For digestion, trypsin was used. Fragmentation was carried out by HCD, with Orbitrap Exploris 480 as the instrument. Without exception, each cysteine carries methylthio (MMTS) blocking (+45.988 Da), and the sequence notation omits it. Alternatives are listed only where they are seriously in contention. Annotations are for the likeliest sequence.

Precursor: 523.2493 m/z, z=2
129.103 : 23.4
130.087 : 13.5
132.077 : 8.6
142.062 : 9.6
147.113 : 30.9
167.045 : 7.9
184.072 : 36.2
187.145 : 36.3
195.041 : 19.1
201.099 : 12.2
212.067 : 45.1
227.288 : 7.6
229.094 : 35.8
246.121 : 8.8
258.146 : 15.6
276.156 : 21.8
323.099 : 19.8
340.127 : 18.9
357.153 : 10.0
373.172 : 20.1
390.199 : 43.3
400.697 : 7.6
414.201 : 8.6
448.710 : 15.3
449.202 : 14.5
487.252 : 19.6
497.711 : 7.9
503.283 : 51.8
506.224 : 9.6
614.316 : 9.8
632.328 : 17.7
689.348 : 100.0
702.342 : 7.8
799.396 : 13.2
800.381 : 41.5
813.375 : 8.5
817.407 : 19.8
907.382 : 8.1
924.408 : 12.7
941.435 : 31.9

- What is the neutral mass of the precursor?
  A neutral mass of 1044.484 Da follows from (m/z − 1.00728) × 2.

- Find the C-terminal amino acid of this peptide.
  Lysine, symbol K.

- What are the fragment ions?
  147.113: y1
276.156: y2
390.199: y3
503.283: y4
632.328: y5
689.348: y6
817.407: y7
229.094: b2
357.153: b3
129.103: y1-H2O
130.087: y1-NH3
258.146: y2-H2O
373.172: y3-NH3
614.316: y5-H2O
799.396: y7-H2O
800.381: y7-NH3
400.697: y7-NH3++
212.067: b2-NH3
340.127: b3-NH3
201.099: a2
414.201: int. GELN

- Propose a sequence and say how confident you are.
  NNQGELNEK (very high, 99%)

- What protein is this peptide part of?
  DNAJ protein JJJ1 homolog (JJJ1, Q9C911), residues 548 to 556 (not unique: other genes encoding it, 1).

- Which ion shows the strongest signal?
  The ion at m/z 689.348 is y6, corresponding to the last 6 residues (GELNEK), charge 1+.

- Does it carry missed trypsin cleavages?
  No.